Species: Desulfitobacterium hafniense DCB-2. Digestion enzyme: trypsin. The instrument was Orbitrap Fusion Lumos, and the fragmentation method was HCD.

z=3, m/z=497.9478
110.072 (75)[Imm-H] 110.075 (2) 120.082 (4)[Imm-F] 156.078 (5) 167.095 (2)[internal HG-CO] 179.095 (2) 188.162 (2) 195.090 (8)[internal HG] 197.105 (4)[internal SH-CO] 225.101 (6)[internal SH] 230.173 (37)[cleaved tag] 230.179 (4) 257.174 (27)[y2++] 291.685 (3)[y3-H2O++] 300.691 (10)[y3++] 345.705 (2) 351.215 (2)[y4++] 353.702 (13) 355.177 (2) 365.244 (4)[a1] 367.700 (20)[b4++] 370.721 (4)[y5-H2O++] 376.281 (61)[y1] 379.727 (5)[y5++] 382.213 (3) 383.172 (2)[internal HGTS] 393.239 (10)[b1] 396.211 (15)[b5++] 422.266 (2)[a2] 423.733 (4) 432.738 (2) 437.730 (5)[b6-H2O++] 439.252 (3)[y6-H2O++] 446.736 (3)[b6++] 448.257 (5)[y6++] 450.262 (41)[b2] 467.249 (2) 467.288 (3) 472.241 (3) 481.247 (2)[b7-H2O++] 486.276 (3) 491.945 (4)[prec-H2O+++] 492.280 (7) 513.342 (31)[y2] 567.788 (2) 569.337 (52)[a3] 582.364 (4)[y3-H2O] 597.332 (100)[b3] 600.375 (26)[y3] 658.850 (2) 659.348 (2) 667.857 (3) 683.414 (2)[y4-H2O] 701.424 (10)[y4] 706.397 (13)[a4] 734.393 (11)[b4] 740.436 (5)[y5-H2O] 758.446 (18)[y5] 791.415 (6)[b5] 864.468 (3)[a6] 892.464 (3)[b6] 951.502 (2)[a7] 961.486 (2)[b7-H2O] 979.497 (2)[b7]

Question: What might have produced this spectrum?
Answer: [TMT6plex]-YGFHGTSHK[TMT6plex] (99%)

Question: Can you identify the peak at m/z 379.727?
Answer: m/z 379.727 represents y5++, namely the last 5 residues (GTSHK), charge 2+.

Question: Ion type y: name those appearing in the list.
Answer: y1, y2, y3, y4, y5 and y6.